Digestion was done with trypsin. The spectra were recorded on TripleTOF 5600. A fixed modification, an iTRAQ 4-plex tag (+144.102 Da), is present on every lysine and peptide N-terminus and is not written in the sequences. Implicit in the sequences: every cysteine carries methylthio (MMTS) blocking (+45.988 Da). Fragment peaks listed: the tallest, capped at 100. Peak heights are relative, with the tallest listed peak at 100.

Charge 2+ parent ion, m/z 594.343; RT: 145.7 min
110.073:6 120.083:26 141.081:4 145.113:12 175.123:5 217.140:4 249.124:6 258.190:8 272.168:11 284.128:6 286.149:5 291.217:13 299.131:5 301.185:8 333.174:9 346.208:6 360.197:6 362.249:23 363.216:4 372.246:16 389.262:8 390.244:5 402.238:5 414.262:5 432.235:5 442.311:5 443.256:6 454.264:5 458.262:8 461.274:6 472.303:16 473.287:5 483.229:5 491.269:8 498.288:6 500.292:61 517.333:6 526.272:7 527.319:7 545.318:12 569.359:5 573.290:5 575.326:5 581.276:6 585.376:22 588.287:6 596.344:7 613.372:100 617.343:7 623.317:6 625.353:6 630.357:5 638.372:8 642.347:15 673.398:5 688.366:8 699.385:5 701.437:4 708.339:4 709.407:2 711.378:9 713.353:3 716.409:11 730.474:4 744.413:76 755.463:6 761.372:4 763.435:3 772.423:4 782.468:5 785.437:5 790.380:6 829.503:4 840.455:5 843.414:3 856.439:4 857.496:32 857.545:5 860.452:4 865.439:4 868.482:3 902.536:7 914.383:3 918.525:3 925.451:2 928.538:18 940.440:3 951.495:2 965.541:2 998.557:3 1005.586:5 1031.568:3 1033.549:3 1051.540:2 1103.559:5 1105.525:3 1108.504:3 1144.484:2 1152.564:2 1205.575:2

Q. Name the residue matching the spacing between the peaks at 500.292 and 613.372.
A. Difference 113.080, in line with leucine or isoleucine (L/I) (residue mass 113.084).

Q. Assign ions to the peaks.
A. 258.190 b1 +I, 500.292 b3 +NQ, 613.372 b4 +L, 744.413 b5 +M, 857.496 b6 +L, 928.538 b7 +A, 596.344 b4-NH3, 472.303 a3, 585.376 a4, 829.503 a6

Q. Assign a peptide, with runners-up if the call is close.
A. INQLMLALAG
Confidence: 95%
Other possibilities: nothing close

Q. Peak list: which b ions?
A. b1, b3, b4, b5, b6 and b7.

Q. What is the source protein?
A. Chaperone protein HtpG (htpG, B5EQZ5), residues 620 to 629.

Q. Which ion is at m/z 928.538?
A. Identity of m/z 928.538: b7 - the first 7 residues (INQLMLA), charge 1+.